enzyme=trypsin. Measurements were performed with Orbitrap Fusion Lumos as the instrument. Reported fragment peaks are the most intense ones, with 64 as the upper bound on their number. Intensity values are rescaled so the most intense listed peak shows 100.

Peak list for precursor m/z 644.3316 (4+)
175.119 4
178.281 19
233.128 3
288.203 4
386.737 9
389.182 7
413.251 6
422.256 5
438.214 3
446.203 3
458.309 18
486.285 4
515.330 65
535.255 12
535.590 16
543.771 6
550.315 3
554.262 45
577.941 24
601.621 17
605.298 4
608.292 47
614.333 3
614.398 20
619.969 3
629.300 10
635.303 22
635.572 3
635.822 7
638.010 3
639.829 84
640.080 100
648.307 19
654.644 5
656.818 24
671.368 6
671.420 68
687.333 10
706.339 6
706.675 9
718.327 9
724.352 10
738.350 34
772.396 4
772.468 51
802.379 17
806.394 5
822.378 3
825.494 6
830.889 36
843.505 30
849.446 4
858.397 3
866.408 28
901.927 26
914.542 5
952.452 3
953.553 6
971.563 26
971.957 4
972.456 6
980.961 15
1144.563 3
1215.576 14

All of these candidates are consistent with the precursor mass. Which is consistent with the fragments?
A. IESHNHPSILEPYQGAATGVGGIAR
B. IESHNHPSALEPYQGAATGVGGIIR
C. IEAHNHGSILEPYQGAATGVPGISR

The answer is IESHNHPSALEPYQGAATGVGGIIR, option B. b and y ions with a match: 2 for A, 34 for B and 1 for C.

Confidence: 0.99
Annotation: 175.119 -> y1, 288.203 -> y2, 458.309 -> y4, 515.330 -> y5, 614.398 -> y6, 671.420 -> y7, 772.468 -> y8, 386.737 -> y8++, 843.505 -> y9, 422.256 -> y9++, 914.542 -> y10, 971.563 -> y11, 486.285 -> y11++, 550.315 -> y12++, 718.327 -> b6, 543.771 -> b10++, 1215.576 -> b11, 608.292 -> b11++, 656.818 -> b12++, 438.214 -> b12+++, 738.350 -> b13++, 802.379 -> b14++, 535.255 -> b14+++, 830.889 -> b15++, 554.262 -> b15+++, 866.408 -> b16++, 577.941 -> b16+++, 901.927 -> b17++, 601.621 -> b17+++, 952.452 -> b18++, 635.303 -> b18+++, 980.961 -> b19++, 687.333 -> b20+++, 706.339 -> b21+++, 825.494 -> y9-H2O, 413.251 -> y9-H2O++, 953.553 -> y11-H2O, 671.368 -> y14-H2O++, 648.307 -> b12-NH3++, 822.378 -> b15-NH3++, 971.957 -> b19-H2O++, 972.456 -> b19-NH3++, 639.829 -> precursor-H2O++++, 640.080 -> precursor-NH3++++, 389.182 -> internal PYQ, 446.203 -> internal PYQG, 535.590 -> b14+++ isotope, 706.675 -> b21+++ isotope